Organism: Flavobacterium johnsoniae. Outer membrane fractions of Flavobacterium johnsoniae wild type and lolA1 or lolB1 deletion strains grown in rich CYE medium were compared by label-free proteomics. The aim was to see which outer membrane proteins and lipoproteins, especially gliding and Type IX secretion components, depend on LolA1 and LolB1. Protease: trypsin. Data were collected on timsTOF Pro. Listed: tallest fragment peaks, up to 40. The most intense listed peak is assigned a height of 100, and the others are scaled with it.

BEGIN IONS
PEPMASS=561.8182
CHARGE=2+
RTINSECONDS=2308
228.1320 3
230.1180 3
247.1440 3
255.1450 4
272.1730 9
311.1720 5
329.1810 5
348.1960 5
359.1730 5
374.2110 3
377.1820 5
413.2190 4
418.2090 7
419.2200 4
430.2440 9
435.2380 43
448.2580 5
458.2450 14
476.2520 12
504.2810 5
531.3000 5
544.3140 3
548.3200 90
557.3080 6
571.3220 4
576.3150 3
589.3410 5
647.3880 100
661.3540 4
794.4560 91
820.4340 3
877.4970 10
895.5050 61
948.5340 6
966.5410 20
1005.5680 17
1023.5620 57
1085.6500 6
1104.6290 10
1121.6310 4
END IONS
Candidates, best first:
1) VGATFVLYPR (prob. 0.99)
PTMs: none
Formula: C54H83N13O13
Calculated mass: 1121.6233 Da
Precursor error: -1.3 ppm
Matched intensity: 85%
From protein: Phosphate-selective porin O and P (SAMN05444388_11164, A0A1M7EWZ4)
Organism: Flavobacterium johnsoniae
Interpreted peaks:
y5 647.39
y6 794.46
y4 548.32
y7 895.51
y9 1023.56
y3 435.24
y8 966.54
b5-H2O 458.25
b5 476.25
y7-H2O 877.50
y2 272.17
y3-NH3 418.21
b6-H2O 557.31
y7²⁺ 448.26
GATF internal 377.18
y4-NH3 531.30
b4-H2O 311.17
b4 329.18
y2-NH3 255.15
b3 228.13
LYP internal 374.21
FV internal 247.14